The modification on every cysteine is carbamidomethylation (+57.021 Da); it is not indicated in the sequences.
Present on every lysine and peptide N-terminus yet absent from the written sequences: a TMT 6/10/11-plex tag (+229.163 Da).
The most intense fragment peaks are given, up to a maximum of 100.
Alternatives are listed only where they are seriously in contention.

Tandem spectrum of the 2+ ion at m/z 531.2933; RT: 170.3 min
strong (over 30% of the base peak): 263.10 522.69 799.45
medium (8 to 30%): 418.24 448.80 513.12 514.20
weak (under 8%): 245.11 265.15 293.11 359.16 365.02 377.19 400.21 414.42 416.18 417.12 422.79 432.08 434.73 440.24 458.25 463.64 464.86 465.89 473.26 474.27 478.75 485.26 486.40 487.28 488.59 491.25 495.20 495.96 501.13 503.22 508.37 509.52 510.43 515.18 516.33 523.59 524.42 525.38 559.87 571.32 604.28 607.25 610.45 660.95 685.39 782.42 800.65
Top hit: EVINNPF
Match confidence: 99%
Modifications: only the fixed ones; Calculated mass: 1060.5756 Da; Precursor mass error: -3.3 ppm; Explained intensity: 60%; Backbone bonds with an ion: 4 of 6; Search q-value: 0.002; Observed mass: 1060.572 Da; Order not fixed by the main ion series: E1-V2, P6-F7
Interpreted peaks:
ion	m/z
precursor-H2O++	522.69
b5	799.45
y2	263.10
b4	685.39
b3	571.32
y4	491.25
y3	377.19
b2-H2O	440.24
b2	458.25
b5-NH3	782.42

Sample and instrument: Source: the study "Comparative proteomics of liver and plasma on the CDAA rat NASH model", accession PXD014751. organism=Rattus norvegicus. Liver homogenised, or plasma depleted of six abundant proteins; SDS denaturation, TCEP/iodoacetamide, acetone precipitation, trypsin/LysC digest, TMT labelling, high-pH reversed-phase fractionation into 8 fractions; nanoLC C18 75 cm, Orbitrap Fusion Lumos SPS-MS3. Sample details: strain: Han Wistar (RjHan:WI); time: 12 weeks on diet; diet: CDAA and CSAA animals mixed in one TMT plex. Protease for the digest: trypsin. Peptides were fragmented with CID and the spectra were recorded on Orbitrap Fusion Lumos. The fragment scans are low resolution (about ±0.5 m/z).